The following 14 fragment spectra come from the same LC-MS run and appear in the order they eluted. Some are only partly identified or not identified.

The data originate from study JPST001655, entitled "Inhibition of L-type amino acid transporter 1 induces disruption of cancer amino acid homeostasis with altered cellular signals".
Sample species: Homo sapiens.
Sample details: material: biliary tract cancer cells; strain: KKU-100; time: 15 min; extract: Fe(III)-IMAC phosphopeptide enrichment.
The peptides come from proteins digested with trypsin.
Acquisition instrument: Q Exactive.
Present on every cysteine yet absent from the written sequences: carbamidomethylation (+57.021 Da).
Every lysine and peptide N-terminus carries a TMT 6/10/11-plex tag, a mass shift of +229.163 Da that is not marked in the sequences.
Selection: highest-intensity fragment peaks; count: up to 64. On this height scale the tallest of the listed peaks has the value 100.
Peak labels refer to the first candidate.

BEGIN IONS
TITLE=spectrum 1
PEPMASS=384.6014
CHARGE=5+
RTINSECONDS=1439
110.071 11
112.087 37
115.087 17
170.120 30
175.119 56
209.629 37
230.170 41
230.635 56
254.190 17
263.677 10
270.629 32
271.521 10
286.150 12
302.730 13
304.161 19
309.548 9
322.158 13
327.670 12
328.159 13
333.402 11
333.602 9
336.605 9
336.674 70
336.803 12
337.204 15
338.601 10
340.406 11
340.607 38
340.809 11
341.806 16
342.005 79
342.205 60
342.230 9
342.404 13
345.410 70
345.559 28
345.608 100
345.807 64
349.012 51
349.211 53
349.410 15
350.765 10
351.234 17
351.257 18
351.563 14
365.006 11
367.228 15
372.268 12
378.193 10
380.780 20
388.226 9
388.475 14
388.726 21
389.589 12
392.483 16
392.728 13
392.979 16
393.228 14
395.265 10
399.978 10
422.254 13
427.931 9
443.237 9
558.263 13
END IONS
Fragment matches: -
Rank 1: not identified

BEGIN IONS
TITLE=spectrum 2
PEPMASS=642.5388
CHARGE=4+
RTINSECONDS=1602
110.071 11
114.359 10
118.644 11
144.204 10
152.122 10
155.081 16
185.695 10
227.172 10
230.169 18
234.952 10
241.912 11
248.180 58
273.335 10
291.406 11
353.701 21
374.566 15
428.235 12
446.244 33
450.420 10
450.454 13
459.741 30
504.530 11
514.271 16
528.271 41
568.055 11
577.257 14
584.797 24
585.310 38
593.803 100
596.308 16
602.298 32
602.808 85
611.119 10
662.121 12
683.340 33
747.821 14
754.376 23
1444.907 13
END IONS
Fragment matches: -
Rank 1: no reliable match

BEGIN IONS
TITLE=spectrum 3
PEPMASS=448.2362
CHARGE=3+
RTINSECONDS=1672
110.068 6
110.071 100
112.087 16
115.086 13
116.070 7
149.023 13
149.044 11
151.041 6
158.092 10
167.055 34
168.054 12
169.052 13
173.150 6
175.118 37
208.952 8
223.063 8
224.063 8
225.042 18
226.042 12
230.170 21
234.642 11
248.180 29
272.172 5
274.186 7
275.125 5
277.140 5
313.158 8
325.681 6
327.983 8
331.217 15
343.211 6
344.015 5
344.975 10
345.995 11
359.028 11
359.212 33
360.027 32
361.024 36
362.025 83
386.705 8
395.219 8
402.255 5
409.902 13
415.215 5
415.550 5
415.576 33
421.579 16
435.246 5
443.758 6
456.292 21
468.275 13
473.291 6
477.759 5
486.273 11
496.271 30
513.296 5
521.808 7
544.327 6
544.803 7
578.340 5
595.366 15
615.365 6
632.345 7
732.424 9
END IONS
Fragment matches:
ion	m/z
y1	175.118
y2	274.186
b1	359.212
b2	496.271
b4 2+	395.219
y1-NH3	158.092
y3-H3PO4	343.211
y4-H3PO4	456.292
y6-H2O 2+	415.215
y7-H3PO4 2+	443.758
b4-NH3 2+	386.705
b6-H3PO4 2+	486.273
a1	331.217
a2	468.275
precursor-H3PO4 3+	415.576
Imm-H	110.071
Imm-R-NH3	112.087
cleaved tag	230.170
Rank 1: EHHRLS(+79.97)VR - fairly confident

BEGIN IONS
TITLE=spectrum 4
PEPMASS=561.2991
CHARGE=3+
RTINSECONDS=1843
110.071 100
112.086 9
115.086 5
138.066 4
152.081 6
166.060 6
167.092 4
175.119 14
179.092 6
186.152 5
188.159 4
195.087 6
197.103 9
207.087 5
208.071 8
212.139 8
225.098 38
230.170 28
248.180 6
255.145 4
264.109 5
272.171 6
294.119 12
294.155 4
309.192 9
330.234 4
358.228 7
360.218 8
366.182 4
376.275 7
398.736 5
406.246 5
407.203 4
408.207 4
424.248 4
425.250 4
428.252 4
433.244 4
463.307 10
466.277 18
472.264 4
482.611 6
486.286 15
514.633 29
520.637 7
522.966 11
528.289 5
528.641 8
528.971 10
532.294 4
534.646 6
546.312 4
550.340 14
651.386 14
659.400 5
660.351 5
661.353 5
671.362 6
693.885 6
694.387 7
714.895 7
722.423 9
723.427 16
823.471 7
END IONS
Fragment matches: -
Rank 1: no reliable match

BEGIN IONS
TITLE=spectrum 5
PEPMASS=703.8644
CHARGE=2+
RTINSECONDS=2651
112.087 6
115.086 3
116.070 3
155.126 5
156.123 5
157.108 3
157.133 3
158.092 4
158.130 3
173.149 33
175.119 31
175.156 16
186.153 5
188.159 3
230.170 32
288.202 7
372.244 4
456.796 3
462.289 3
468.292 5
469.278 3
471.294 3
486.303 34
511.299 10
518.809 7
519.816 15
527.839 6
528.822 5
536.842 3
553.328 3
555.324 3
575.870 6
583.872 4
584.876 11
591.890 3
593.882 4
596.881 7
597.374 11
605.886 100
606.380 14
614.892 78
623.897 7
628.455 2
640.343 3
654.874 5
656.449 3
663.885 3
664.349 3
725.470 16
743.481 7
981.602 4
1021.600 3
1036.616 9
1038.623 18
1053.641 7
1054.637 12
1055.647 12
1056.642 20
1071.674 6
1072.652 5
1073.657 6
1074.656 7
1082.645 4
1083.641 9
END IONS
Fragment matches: -
Rank 1: unknown

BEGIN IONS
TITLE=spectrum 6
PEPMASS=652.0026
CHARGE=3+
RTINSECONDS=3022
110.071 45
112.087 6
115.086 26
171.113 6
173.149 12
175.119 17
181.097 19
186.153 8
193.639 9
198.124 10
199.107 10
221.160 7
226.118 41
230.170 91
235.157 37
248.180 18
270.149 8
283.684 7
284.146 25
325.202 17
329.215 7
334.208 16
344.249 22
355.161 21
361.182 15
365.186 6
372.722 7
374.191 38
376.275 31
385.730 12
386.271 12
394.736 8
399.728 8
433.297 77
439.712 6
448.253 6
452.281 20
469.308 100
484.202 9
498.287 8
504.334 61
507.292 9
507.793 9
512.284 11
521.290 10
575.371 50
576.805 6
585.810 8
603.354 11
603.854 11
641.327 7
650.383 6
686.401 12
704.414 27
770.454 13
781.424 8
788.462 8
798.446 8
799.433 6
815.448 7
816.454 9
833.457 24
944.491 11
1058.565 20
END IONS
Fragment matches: -
Rank 1: no reliable match

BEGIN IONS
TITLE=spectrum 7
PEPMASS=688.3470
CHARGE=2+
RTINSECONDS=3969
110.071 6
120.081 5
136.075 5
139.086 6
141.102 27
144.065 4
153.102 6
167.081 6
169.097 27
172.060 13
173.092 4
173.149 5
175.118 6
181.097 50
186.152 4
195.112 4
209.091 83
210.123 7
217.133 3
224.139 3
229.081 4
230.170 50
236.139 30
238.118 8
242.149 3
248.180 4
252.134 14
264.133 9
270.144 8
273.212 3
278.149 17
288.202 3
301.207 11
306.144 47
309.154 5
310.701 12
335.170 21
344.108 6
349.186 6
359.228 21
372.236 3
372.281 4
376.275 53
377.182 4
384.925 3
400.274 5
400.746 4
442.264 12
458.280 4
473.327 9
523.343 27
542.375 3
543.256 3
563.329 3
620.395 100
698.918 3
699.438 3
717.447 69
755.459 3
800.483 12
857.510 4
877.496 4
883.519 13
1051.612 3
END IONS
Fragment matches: -
Rank 1: no reliable match

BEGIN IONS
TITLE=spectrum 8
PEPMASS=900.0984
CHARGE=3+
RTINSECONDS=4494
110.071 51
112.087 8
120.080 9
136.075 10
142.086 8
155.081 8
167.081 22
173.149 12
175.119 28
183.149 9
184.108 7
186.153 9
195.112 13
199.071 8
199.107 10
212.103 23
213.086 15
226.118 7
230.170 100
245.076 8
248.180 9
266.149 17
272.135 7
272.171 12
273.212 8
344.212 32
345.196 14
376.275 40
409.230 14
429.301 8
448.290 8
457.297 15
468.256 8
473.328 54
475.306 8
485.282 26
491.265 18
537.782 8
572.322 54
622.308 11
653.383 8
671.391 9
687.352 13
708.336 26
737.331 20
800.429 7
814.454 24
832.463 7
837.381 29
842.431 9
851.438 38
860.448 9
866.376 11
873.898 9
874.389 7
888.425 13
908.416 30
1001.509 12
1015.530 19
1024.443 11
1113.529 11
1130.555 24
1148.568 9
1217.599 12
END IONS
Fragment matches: -
Rank 1: no peptide assigned

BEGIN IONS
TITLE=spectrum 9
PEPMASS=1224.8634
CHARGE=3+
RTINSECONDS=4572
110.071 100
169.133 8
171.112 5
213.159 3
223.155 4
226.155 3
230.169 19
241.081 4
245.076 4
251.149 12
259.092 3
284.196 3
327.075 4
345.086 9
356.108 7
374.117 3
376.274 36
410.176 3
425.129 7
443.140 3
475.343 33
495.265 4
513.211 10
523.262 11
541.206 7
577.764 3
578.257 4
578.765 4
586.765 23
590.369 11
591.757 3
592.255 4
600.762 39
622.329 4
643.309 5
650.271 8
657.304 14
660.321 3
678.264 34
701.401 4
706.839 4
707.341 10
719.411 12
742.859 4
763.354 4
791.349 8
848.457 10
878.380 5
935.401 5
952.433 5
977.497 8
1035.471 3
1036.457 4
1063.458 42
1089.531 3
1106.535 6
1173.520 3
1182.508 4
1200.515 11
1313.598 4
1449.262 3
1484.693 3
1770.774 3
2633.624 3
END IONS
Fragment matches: -
Rank 1: no reliable match

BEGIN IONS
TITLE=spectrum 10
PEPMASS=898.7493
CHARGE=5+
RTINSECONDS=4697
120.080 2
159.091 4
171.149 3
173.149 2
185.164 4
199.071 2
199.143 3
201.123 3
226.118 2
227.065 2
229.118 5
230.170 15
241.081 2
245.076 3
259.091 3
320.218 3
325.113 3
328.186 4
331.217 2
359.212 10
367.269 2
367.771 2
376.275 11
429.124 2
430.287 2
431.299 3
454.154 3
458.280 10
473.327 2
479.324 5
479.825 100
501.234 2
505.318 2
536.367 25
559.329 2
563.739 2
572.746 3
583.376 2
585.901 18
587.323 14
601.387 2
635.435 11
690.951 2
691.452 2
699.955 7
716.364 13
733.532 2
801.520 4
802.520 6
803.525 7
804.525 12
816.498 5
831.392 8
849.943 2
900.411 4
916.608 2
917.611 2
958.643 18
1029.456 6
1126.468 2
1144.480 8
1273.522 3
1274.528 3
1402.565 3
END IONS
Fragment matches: -
Rank 1: no confident match

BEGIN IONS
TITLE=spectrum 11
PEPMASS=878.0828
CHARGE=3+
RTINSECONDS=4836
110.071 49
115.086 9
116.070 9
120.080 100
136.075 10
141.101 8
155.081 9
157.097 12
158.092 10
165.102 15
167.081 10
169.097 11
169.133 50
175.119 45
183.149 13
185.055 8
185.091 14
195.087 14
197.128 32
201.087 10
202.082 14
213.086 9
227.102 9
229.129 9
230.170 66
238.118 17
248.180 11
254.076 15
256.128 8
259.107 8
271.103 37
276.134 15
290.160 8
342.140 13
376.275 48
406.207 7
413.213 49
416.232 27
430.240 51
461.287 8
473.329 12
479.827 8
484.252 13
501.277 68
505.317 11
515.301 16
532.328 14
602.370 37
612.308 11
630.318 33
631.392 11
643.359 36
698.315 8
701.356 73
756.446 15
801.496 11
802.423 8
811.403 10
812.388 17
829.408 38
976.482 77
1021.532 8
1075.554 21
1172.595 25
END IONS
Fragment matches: -
Rank 1: no confident match

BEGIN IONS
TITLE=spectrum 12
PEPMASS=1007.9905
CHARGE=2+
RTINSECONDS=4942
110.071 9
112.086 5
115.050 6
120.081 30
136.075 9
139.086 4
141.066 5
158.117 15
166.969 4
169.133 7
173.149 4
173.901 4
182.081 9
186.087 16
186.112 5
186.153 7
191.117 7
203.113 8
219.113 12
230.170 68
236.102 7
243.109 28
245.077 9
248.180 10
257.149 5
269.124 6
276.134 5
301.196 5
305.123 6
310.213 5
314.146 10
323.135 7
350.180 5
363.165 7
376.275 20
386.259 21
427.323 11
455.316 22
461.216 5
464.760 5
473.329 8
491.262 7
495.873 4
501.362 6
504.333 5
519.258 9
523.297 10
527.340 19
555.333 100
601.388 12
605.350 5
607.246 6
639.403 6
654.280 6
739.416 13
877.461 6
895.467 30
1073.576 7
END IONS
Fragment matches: -
Rank 1: no peptide assigned

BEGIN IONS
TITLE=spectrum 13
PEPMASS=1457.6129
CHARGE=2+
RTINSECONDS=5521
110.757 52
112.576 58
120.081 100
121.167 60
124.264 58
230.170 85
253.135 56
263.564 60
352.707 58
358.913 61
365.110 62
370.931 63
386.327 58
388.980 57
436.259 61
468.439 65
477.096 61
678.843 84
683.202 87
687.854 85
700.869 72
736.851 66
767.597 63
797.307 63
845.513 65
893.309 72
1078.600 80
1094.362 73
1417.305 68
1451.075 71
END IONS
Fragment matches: -
Rank 1: unidentified

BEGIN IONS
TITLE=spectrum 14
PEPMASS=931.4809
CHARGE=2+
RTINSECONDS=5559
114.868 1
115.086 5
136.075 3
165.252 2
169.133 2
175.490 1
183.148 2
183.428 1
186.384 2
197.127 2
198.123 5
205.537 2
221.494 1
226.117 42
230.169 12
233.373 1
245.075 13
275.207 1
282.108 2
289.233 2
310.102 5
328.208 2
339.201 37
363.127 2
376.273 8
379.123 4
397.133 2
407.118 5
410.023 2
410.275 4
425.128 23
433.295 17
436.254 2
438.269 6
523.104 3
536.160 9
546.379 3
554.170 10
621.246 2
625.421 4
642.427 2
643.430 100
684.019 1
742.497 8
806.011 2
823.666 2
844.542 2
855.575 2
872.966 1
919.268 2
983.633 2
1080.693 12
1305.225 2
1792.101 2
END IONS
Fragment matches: -
Rank 1: none found